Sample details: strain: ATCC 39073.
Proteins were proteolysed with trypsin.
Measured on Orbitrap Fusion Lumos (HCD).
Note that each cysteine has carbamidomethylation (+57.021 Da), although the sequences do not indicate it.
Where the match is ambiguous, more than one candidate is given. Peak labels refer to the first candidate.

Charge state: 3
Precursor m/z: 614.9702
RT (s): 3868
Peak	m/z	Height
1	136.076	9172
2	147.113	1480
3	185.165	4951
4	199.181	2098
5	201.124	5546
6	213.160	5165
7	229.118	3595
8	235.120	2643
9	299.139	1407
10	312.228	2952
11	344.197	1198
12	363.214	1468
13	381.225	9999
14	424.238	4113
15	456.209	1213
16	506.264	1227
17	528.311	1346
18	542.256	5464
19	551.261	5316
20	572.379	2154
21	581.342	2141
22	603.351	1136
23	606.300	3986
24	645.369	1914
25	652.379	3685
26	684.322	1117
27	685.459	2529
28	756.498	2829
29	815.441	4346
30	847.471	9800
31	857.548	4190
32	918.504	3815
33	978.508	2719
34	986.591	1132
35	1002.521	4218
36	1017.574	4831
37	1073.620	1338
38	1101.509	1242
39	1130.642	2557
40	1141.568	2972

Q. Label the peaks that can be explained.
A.
y1 +K	147.113
y3 +PH	381.225
y5 +SI	581.342
y6 +A	652.379
y7 +Y	815.441
y8 +Y	978.508
y9 +Y	1141.568
b2 +VE	229.118
y3-H2O	363.214
b7-H2O	684.322
a2	201.124
imm. Y	136.076

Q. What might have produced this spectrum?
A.
* VETGDSIYYYASIPHK: 0.99
Likely interfering peptide: VGSETALAQIIK (2+), giving y5 572.379, y6 685.459, y7 756.498, y8 857.548, y9 986.591, y10 1073.620, y11 1130.642